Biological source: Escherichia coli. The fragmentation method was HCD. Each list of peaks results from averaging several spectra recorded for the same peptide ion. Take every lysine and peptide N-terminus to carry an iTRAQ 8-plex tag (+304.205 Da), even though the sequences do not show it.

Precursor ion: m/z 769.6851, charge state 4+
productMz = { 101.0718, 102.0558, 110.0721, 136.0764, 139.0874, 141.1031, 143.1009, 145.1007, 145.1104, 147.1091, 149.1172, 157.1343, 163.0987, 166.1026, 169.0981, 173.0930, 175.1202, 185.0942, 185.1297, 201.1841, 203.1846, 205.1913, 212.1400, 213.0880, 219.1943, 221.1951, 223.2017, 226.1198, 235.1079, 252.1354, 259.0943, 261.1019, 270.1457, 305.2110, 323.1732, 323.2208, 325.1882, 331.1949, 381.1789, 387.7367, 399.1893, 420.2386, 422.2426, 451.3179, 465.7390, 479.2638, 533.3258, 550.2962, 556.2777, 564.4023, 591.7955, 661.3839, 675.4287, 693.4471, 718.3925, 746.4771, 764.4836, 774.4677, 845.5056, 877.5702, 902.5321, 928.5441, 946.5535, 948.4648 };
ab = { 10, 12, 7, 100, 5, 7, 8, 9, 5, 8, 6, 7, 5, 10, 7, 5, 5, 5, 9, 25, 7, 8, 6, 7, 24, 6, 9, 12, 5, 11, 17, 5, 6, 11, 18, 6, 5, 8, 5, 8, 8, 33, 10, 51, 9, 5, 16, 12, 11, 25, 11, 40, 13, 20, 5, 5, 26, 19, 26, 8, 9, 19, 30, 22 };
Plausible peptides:
1) DIQLATPPQVGAPATEYAALAELK (0.90)
Elemental formula: C125[13C]14H227N33[15N]2O42
Calculated mass: 3074.7113 Da
Source protein: Glycine dehydrogenase (decarboxylating) (gcvP, P33195)
Location: 49-72
Order not fixed by the main ion series: P7-A19
Fragment matches:
y1 451.3179
y2 564.4023
y3 693.4471
y4 764.4836
y5 877.5702
b1 420.2386
b2 533.3258
b3 661.3839
b4 774.4677
b5 845.5056
b6 946.5535
y3-18 675.4287
y4-18 746.4771
b6-18 928.5441
AP-28 internal 141.1031
AT-28 internal 145.1007
LA-28 internal 157.1343
AP internal 169.0981
AT internal 173.0930
LA internal 185.1297
PQ internal 226.1198
YA internal 235.1079
ATP-18 internal 252.1354
ATP internal 270.1457
PPQ internal 323.1732
PQV internal 325.1882
PATE internal 399.1893
PPQV internal 422.2426
PPQVG internal 479.2638
PPQVGA internal 550.2962
Imm-Q 101.0718
Imm-E 102.0558
Imm-Y 136.0764
tag ion 305.2110